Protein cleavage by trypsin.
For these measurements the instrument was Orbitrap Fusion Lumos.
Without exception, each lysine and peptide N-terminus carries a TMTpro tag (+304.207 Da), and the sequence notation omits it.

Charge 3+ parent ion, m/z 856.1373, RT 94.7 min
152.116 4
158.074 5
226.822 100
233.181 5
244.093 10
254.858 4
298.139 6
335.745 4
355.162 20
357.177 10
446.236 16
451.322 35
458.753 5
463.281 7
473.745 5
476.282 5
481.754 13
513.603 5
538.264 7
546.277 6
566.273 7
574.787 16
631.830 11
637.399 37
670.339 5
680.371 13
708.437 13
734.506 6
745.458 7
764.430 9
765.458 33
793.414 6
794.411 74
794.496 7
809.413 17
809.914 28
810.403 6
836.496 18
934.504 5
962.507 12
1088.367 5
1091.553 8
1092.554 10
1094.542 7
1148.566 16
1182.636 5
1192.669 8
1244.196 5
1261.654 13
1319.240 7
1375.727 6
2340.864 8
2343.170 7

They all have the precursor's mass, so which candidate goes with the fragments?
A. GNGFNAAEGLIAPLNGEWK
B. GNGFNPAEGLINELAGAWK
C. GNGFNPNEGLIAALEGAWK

GNGFNPAEGLINELAGAWK, candidate B. Number of matched b and y ions: 5 for A, 13 for B and 7 for C.

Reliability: near certain, 99%
Fragment assignments: 244.093 -> internal NE; 298.139 -> internal PAE; 355.162 -> internal PAEG; 357.177 -> internal INE; 451.322 -> y1; 476.282 -> b2; 637.399 -> y2; 680.371 -> b4; 708.437 -> y3; 765.458 -> y4; 794.411 -> b5; 836.496 -> y5; 934.504 -> a7; 962.507 -> b7; 1091.553 -> b8; 1092.554 -> b8 isotope; 1148.566 -> b9; 1192.669 -> y8; 1261.654 -> b10